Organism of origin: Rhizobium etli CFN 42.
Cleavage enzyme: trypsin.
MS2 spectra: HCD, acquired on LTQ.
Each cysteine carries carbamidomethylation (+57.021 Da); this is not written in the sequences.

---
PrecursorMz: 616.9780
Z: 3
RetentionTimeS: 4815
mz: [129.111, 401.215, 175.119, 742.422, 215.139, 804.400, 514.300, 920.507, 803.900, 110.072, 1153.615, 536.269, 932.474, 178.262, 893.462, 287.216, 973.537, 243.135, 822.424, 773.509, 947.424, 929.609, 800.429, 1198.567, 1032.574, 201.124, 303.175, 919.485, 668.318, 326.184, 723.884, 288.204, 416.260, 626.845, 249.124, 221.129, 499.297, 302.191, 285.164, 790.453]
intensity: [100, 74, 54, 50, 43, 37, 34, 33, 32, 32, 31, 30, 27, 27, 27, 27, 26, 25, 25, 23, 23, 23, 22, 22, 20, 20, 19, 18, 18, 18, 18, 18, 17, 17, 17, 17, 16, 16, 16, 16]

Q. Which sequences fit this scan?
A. LECGHVFLAGNHLPER [99%]

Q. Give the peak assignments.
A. 110.072: imm. H | 175.119: y1 | 215.139: a2 | 243.135: b2 | 326.184: y5++ | 401.215: y3 | 514.300: y4 | 536.269: y14+++ | 626.845: y11++ | 668.318: b12++ | 723.884: y13++ | 803.900: y14++ | 804.400: y14++ iso1 | 822.424: y7 | 893.462: y8 | 1153.615: y10 | 1198.567: b11